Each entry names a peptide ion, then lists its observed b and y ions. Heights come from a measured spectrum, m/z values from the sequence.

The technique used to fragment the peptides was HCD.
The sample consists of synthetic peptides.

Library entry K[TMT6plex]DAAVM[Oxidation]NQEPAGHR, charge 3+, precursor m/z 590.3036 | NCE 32
1) 175.12 | 15 <y1>
2) 269.15 | 15 <y5 2+>
3) 272.67 | 3 <b3 2+>
4) 308.19 | 9 <b4 2+>
5) 312.18 | 6 <y2>
6) 357.72 | 13 <b5 2+>
7) 369.20 | 9 <y3>
8) 431.24 | 11 <b6 2+>
9) 440.24 | 6 <y4>
10) 454.72 | 4 <y8 2+>
11) 473.29 | 13 <b2>
12) 488.26 | 7 <b7 2+>
13) 528.24 | 18 <y9 2+>
14) 537.29 | 100 <y5>
15) 544.33 | 28 <b3>
16) 552.29 | 11 <b8 2+>
17) 577.77 | 7 <y10 2+>
18) 615.37 | 100 <b4>
19) 616.81 | 9 <b9 2+>
20) 666.33 | 39 <y6>
21) 714.43 | 61 <b5>
22) 794.39 | 16 <y7>
23) 861.47 | 11 <b6>
24) 908.43 | 37 <y8>
25) 975.51 | 6 <b7>
26) 1055.47 | 17 <y9>
27) 1232.61 | 3 <b9>

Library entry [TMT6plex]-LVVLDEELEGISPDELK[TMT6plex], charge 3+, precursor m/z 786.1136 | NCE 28
1) 343.25 | 2 <b1>
2) 376.28 | 22 <y1>
3) 415.74 | 46 <y5 2+>
4) 442.32 | 5 <b2>
5) 459.26 | 37 <y6 2+>
6) 489.36 | 17 <y2>
7) 515.80 | 1 <y7 2+>
8) 541.39 | 11 <b3>
9) 608.83 | 2 <y9 2+>
10) 618.40 | 14 <y3>
11) 654.48 | 17 <b4>
12) 665.38 | 2 <y10 2+>
13) 733.43 | 12 <y4>
14) 769.50 | 18 <b5>
15) 830.48 | 100 <y5>
16) 898.54 | 18 <b6>
17) 917.51 | 84 <y6>
18) 1027.59 | 61 <b7>
19) 1030.60 | 5 <y7>
20) 1087.62 | 15 <y8>
21) 1140.67 | 14 <b8>
22) 1216.66 | 6 <y9>
23) 1269.71 | 14 <b9>
24) 1326.74 | 28 <b10>
25) 1439.82 | 7 <b11>
26) 1526.85 | 5 <b12>

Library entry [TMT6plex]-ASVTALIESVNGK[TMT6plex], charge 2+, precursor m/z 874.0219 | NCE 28
1) 301.21 | 58 <b1>
2) 376.28 | 21 <y1>
3) 388.24 | 44 <b2>
4) 433.30 | 44 <y2>
5) 487.31 | 79 <b3>
6) 547.34 | 75 <y3>
7) 588.36 | 56 <b4>
8) 646.41 | 26 <y4>
9) 659.39 | 69 <b5>
10) 733.44 | 80 <y5>
11) 772.48 | 100 <b6>
12) 862.48 | 92 <y6>
13) 885.56 | 81 <b7>
14) 975.57 | 64 <y7>
15) 1014.60 | 45 <b8>
16) 1088.65 | 34 <y8>
17) 1101.64 | 16 <b9>
18) 1159.69 | 27 <y9>
19) 1200.70 | 6 <b10>
20) 1260.74 | 44 <y10>
21) 1314.75 | 13 <b11>
22) 1359.80 | 9 <y11>
23) 1371.77 | 4 <b12>
24) 1446.84 | 20 <y12>

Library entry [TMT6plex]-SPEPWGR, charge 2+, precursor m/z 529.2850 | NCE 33
1) 175.12 | 22 <y1>
2) 232.14 | 3 <y2>
3) 317.20 | 43 <b1>
4) 371.19 | 2 <y6 2+>
5) 515.27 | 72 <y4>
6) 543.30 | 100 <b3>
7) 640.35 | 6 <b4>
8) 741.37 | 35 <y6>
9) 826.43 | 12 <b5>
10) 883.45 | 13 <b6>

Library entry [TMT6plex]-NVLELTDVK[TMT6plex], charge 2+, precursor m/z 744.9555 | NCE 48
1) 344.21 | 100 <b1>
2) 376.28 | 28 <y1>
3) 443.28 | 49 <b2>
4) 475.34 | 35 <y2>
5) 556.37 | 29 <b3>
6) 590.37 | 5 <y3>
7) 685.41 | 29 <b4>
8) 691.42 | 4 <y4>
9) 798.49 | 5 <b5>
10) 804.50 | 3 <y5>
11) 899.54 | 2 <b6>
12) 933.55 | 2 <y6>
13) 1014.57 | 5 <b7>

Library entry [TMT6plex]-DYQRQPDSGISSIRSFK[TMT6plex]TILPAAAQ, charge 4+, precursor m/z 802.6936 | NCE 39
1) 147.08 | 100 <y1>
2) 218.11 | 33 <y2>
3) 289.15 | 7 <y3>
4) 345.20 | 51 <b1>
5) 396.71 | 32 <b4 2+>
6) 457.24 | 14 <y5>
7) 460.74 | 10 <b5 2+>
8) 508.26 | 22 <b2>
9) 509.27 | 8 <b6 2+>
10) 566.78 | 64 <b7 2+>
11) 610.30 | 3 <b8 2+>
12) 611.65 | 6 <b14 3+>
13) 636.32 | 22 <b3>
14) 638.81 | 12 <b9 2+>
15) 683.41 | 3 <y7>
16) 688.41 | 4 <y11 2+>
17) 695.35 | 6 <b10 2+>
18) 738.87 | 7 <b11 2+>
19) 782.38 | 10 <b12 2+>
20) 792.42 | 12 <b4>
21) 808.77 | 3 <b17 3+>
22) 842.46 | 15 <b18 3+>
23) 880.15 | 18 <b19 3+>
24) 917.84 | 13 <b20 3+>
25) 950.20 | 4 <b21 3+>
26) 1132.56 | 14 <b7>

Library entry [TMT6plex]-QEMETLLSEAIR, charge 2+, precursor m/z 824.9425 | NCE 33
1) 175.12 | 100 <y1>
2) 288.20 | 8 <y2>
3) 358.23 | 72 <b1>
4) 359.24 | 70 <y3>
5) 487.27 | 69 <b2>
6) 488.28 | 11 <y4>
7) 575.31 | 19 <y5>
8) 581.81 | 3 <y10 2+>
9) 618.31 | 18 <b3>
10) 688.40 | 15 <y6>
11) 747.35 | 36 <b4>
12) 801.48 | 13 <y7>
13) 848.40 | 38 <b5>
14) 902.53 | 26 <y8>
15) 961.49 | 43 <b6>
16) 1031.57 | 17 <y9>
17) 1074.57 | 28 <b7>
18) 1161.60 | 9 <b8>
19) 1162.61 | 35 <y10>
20) 1290.64 | 14 <b9>
21) 1291.66 | 38 <y11>
22) 1361.68 | 16 <b10>
23) 1474.77 | 11 <b11>